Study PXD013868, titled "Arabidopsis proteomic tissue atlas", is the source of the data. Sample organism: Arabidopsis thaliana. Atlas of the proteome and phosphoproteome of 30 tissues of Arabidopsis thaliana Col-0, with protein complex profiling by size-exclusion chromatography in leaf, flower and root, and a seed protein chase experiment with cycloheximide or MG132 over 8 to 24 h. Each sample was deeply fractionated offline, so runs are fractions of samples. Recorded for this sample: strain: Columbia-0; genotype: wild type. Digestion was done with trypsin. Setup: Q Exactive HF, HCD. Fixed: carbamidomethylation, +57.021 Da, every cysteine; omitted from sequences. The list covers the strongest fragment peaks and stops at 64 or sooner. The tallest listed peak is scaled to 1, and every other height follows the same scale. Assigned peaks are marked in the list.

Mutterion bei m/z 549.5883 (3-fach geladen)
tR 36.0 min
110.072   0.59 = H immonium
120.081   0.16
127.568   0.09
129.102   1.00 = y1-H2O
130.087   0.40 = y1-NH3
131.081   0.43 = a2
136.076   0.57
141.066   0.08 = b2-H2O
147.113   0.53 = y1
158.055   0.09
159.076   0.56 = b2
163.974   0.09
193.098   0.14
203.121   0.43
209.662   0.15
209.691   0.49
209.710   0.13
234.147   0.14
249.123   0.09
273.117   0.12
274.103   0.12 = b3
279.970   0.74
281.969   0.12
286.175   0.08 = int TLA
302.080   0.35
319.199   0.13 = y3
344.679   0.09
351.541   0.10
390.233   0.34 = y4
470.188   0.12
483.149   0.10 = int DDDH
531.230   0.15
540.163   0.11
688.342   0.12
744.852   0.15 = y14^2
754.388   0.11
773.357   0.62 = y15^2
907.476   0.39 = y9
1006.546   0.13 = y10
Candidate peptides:
#1 TGDDDHVDSTTLATAK | 99%
Modifications: none
Elemental formula: C66H107N19O30
Calculated mass: 1645.7431 Da
Precursor mass error: -0.0 ppm
Share of listed intensity explained: 55%
Precursor neutral mass: 1645.743 Da
Order not fixed by the main ion series: D4-H6, D8-L12, T14-A15